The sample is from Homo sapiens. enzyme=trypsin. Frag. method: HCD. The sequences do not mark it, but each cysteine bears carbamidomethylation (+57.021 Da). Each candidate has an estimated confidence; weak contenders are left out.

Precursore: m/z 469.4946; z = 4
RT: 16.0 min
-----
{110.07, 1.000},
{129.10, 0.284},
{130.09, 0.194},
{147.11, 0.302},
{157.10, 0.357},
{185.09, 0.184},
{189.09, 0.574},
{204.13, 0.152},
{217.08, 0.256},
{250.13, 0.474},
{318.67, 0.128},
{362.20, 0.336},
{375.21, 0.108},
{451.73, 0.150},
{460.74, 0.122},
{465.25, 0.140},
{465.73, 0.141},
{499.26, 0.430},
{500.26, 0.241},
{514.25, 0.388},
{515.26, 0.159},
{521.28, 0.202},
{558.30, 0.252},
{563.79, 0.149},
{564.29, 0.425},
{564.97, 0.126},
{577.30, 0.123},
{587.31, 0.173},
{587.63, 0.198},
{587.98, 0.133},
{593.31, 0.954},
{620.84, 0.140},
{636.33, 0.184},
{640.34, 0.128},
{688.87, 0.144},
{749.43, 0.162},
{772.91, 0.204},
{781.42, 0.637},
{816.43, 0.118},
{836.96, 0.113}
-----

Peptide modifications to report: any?
No.

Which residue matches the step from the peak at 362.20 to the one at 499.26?
The observed gap, 137.06, agrees with the residue mass of histidine (H), 137.06.

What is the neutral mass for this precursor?
Taking the proton mass 1.00728 off the m/z and then multiplying by 4 gives 1873.949 Da.

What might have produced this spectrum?
* PSEGSYRIHVLHHGTGK	0.99

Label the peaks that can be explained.
147.11 y1+; 204.13 y2+; 362.20 y4+; 499.26 y5+; 250.13 y5++; 636.33 y6+; 318.67 y6++; 375.21 y7++; 781.42 y14++; 521.28 y14+++; 564.29 y15+++; 593.31 y16+++; 185.09 b2+; 514.25 b9++; 563.79 b10++; 688.87 b12++; 129.10 y1-H2O+; 130.09 y1-NH3+; 772.91 y14-NH3++; 157.10 a2+; 465.25 precursor-NH3++++; 189.09 internal-SE-CO; 217.08 internal-SE; 110.07 H immonium

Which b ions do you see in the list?
b2, b9, b10 and b12.